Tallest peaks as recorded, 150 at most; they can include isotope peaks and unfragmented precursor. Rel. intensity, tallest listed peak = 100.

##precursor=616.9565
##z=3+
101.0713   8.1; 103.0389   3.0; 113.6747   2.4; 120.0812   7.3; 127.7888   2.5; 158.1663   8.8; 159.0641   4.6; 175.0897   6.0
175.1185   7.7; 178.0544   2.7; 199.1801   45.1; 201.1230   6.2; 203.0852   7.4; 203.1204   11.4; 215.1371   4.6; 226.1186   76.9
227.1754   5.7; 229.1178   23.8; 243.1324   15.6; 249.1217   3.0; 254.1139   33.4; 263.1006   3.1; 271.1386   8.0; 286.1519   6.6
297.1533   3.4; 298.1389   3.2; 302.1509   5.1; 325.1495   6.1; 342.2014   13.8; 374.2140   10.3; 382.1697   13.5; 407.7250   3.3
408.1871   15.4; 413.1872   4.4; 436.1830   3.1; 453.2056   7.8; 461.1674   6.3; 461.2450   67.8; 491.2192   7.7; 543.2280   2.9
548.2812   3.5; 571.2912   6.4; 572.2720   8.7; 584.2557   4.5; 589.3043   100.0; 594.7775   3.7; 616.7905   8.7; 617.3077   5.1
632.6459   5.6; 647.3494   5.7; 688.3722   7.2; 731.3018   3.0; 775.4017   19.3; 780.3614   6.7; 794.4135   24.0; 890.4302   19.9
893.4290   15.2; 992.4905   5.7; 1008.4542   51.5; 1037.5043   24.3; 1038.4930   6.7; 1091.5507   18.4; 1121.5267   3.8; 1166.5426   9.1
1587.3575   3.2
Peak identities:
175.1185  y1 +R
374.2140  y3 +AQ
461.2450  y4 +S
589.3043  y5 +Q
688.3722  y6 +V
775.4017  y7 +S
890.4302  y8 +D
1037.5043  y9 +F
1166.5426  y10 +E
271.1386  b3 +NGV
382.1697  b4 +Q[Ammonia-loss]
453.2056  b5 +A
584.2557  b6 +M
286.1519  y2-NH3
571.2912  y5-H2O
572.2720  y5-NH3
254.1139  b3-NH3
436.1830  b5-NH3
175.0897  internal AM-CO
201.1230  internal VE-CO
203.0852  internal AM
229.1178  internal VE
263.1006  internal FD
302.1509  internal AMV
413.1872  internal VQ[Ammonia-loss]AM
101.0713  imm(Q)
120.0812  imm(F)
First choice: NGVQ[Ammonia-loss]AMVEFDSVQSAQR (confidence 40%); else N[Ammonia-loss]GVQAMVEFDSVQSAQR (confidence 30%)

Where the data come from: Biological source: Homo sapiens. Experimental condition: strain: HEK293; material: nuclear extract; extract: biotinylated RNA oligonucleotide pull-down. enzyme=trypsin. Data acquired on Q Exactive. The peak lists were processed by MaxQuant, which moves fragments of known charge to their 1+ m/z.